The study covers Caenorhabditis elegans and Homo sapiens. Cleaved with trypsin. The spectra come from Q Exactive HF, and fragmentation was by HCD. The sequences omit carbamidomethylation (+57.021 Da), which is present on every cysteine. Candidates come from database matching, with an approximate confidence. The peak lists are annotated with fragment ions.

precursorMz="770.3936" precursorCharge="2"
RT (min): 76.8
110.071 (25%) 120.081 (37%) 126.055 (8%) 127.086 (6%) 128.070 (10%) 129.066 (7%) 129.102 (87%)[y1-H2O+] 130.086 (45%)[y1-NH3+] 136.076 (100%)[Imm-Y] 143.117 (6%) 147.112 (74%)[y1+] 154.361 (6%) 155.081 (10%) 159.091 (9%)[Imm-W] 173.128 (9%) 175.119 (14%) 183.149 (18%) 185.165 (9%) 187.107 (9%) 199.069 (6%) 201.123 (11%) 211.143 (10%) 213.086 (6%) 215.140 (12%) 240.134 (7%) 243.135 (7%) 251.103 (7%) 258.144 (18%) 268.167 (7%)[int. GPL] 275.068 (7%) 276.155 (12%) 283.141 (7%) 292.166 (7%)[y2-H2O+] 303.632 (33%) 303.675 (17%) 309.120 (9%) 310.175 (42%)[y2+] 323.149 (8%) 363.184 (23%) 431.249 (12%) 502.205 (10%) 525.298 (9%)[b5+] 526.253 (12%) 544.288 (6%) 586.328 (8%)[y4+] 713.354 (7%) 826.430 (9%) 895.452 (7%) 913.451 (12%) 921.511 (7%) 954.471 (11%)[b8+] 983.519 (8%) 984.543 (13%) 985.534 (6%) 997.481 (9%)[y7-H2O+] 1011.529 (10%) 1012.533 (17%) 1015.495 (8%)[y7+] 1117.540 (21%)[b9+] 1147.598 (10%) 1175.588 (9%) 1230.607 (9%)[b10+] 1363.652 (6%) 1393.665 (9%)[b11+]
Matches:
#1 KGPLEWQDYIYK, probable, 90%
Modifications: none
Monoisotopic mass: 1538.7769 Da
Precursor error: -2.8 ppm
Matched intensity: 46%
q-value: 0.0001
Protein match: Gem-associated protein 6 (GEMIN6, Q8WXD5)
Taxon: Homo sapiens
Measured neutral mass: 1538.773 Da